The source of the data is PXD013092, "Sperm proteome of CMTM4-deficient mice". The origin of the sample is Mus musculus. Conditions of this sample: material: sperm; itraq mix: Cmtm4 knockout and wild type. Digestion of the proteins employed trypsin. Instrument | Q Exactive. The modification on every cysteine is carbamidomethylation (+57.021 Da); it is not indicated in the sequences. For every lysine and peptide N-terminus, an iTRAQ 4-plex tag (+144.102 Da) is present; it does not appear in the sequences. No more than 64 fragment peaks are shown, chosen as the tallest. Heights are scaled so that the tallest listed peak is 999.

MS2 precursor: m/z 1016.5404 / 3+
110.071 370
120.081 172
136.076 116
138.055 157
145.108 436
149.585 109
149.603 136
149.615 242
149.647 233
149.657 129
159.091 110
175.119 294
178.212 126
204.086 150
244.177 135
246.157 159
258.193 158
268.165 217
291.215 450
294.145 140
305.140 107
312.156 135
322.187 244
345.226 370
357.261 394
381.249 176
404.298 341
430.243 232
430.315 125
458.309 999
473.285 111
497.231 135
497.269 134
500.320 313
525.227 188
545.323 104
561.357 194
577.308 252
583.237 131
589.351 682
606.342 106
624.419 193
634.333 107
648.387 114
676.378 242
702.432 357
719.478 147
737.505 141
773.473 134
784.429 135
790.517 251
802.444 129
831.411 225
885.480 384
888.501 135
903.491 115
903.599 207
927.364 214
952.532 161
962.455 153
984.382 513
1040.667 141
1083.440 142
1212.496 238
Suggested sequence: CGYTGEDGVEISVPATGAVHLATTLLK (very likely, 90%)
Formula: C128[13C]6H219N33[15N]2O43S
Calculated mass: 3046.5889 Da
Precursor mass error: +3.4 ppm
Intensity explained: 33%
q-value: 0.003
Protein: Aminomethyltransferase, mitochondrial (Amt, Q8CFA2)
Protein's organism: Mus musculus
Measured neutral mass: 3046.599 Da
Order not fixed by the main ion series: G2-Y3, T4-D7, V9-E10, I11-V19, T23-L25
Peak identities:
291.22: y(1)
404.30: y(2)
719.48: y(5)
790.52: y(6)
903.60: y(7)
1040.67: y(8)
305.14: b(1)
525.23: b(3)
927.36: b(7)
984.38: b(8)
1212.50: b(10)
561.36: y(9)-H2O^2+
497.23: a(3)
268.17: internal VPA
322.19: internal HLA
497.27: internal PATGAV
110.07: immonium H
136.08: immonium Y
145.11: cleaved tag